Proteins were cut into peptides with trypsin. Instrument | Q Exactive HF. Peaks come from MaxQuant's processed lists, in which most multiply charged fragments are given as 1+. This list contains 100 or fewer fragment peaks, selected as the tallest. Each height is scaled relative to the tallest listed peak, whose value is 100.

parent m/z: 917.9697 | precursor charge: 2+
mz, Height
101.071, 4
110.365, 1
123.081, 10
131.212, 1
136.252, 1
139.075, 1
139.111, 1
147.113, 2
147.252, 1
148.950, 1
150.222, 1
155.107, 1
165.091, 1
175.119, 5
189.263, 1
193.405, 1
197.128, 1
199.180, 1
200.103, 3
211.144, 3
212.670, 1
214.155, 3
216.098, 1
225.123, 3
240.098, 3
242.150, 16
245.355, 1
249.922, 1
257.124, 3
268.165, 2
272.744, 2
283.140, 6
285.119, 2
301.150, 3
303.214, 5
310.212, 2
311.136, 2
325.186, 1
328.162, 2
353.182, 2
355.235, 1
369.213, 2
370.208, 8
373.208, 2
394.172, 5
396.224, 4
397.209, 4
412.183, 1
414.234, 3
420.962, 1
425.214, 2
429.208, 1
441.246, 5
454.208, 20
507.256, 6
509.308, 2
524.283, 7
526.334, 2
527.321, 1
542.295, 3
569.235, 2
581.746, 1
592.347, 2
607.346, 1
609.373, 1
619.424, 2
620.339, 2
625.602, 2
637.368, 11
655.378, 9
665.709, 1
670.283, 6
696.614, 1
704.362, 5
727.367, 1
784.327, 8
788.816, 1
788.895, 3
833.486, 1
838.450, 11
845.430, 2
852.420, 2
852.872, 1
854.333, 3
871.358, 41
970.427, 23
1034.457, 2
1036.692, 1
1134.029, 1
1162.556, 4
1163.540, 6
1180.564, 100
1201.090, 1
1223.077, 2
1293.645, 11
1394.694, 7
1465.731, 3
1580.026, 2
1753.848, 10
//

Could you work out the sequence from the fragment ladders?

The neutral mass calculated from the precursor m/z 917.9697 and charge 2+ is 1833.925 Da.

y series, reading in from the C-terminus, initial value water plus a proton (19.018):
y1 147.113: +128.095 = K
y2 303.214: +156.101 = R
y3 454.208: +150.994 = C(+47.98)
y4 569.235: +115.027 = D
y5 670.283: +101.048 = T
y6 784.327: +114.044 = N
y7 871.358: +87.031 = S
y8 970.427: +99.069 = V
y10 1180.564: +210.137 = a gap (could be L/I + P, in either order)
y11 1293.645: +113.081 = L/I
y12 1394.694: +101.049 = T
y13 1465.731: +71.037 = A
Mass difference, last y ion to MH+: 369.20 = residues not identified by this step

b series, read from the N-terminus, starting from a proton (1.007):
b2 242.150: +241.143 = a gap (could be L/I + Q, in either order)
b3 370.208: +128.058 = Q
b4 441.246: +71.038 = A
b5 542.295: +101.049 = T
b6 655.378: +113.083 = L/I

Putting the steps together: <gap 241.143>QATL<gap 210.137>VSNTDC[Trioxidation]RK. This is not a full sequence. L is written for L/I.

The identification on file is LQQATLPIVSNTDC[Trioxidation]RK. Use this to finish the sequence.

241.143 = LQ (calculated 241.143)
210.137 = PI (calculated 210.137)
The peptide's calculated mass is 1833.925 Da.

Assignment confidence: fairly high
Ions assigned:
Imm-Q 101.071
y1 147.113
QA internal 200.103
LP internal 211.144
a2 214.155
NT internal 216.098
b2-NH3 225.123
b2 242.150
QQ internal 257.124
QAT-H2O internal 283.140
QAT internal 301.150
y2 303.214
PIV internal 310.212
QQA internal 328.162
b3-NH3 353.182
b3 370.208
QATL internal 414.234
QQAT internal 429.208
b4 441.246
y3 454.208
b5-H2O 524.283
b5 542.295
y4 569.235
b6-H2O 637.368
b6 655.378
y5 670.283
y6 784.327
y15-H2O++ 852.420
y7-NH3 854.333
y7 871.358
y8 970.427
y10-H2O 1162.556
y10-NH3 1163.540
y10 1180.564
y11 1293.645
y12 1394.694
y13 1465.731